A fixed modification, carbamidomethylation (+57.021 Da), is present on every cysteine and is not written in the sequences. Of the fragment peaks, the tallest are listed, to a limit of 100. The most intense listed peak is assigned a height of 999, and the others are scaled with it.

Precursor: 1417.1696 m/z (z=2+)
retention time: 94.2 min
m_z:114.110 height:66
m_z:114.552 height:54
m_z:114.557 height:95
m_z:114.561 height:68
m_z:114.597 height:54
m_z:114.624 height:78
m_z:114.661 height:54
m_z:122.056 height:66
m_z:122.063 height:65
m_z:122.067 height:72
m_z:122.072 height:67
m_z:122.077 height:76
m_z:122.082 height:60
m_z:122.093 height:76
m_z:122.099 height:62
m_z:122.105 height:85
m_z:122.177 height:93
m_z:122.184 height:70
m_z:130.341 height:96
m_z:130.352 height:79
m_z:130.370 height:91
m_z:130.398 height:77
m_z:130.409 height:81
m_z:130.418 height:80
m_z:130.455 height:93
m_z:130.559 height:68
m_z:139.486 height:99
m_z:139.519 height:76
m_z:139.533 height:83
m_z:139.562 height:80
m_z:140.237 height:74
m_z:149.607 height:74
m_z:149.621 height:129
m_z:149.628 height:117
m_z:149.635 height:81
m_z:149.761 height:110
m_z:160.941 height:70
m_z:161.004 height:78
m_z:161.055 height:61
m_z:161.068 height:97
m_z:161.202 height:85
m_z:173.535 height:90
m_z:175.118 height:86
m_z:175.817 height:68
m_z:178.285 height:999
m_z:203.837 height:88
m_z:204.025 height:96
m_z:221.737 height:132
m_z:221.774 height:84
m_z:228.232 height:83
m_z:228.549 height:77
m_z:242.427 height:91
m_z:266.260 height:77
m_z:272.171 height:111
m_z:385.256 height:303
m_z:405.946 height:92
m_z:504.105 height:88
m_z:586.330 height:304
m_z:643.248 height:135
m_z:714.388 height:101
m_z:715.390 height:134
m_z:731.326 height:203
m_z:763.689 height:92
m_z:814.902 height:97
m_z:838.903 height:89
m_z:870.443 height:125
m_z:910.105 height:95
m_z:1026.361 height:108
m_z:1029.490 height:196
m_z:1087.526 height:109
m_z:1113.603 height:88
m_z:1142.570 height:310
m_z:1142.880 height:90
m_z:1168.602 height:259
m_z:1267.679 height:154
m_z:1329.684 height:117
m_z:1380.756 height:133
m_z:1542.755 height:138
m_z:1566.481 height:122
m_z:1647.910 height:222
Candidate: LQSLCASGCSNITDAILNALGQNCPR
Conf.: 0.60
Also possible: another sequence or form (prob. 0.40)
Observed mass: 2832.325 Da
Annotated peaks:
175.118 y1
272.171 y2
731.326 y6
1029.490 y9
1142.570 y10
1542.755 y14

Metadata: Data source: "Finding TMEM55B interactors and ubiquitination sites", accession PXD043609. The sample comes from Homo sapiens. Experimental condition: strain: U2OS; material: cells; genotype: overexpression of TMEM55B-GFP; extract: GFP immunoprecipitation, gel bands. Cleavage enzyme: trypsin. MS2 spectra: HCD, acquired on Orbitrap Fusion Lumos.